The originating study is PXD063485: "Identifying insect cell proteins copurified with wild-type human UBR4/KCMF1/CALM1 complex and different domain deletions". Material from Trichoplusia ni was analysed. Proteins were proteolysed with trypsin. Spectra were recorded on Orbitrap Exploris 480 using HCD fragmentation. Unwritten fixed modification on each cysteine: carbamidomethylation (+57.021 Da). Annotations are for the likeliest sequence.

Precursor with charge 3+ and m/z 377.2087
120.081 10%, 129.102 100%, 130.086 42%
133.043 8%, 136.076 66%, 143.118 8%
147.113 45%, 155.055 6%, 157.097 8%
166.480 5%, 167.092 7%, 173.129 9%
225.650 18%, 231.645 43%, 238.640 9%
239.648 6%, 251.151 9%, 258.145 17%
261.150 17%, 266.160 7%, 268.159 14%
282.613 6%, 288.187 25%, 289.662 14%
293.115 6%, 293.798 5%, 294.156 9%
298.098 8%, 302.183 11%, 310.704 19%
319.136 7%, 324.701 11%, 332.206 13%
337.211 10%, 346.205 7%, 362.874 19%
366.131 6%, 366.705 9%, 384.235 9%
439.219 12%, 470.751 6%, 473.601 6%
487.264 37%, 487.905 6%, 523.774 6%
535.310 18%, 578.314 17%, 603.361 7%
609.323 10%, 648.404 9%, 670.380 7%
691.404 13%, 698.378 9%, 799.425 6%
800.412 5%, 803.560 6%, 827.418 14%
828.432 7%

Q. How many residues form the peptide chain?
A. Its length is 9 residues.

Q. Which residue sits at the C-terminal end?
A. K = lysine.

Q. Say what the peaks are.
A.
* 147.113 = y1 +K
* 439.219 = y3 +YE
* 609.323 = y5 +GL
* 487.264 = y8^2 +ARH
* 157.097 = b1 +[Carbamyl]-L
* 384.235 = b3 +AR
* 261.150 = b4^2 +H
* 578.314 = b5 +G
* 289.662 = b5^2
* 691.404 = b6 +L
* 346.205 = b6^2
* 130.086 = y1-NH3
* 258.145 = y2-H2O
* 129.102 = a1
* 293.115 = internal YE
* 136.076 = immonium Y

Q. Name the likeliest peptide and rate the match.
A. [Carbamyl]-LARHGLYEK (confidence 0.85)

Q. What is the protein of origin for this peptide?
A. 40S ribosomal protein S24 (LOC113494829, A0A7E5VLP1), residues 92 to 100.

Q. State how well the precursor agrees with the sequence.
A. Against the calculated m/z of 377.2086, the error is +0.2 ppm.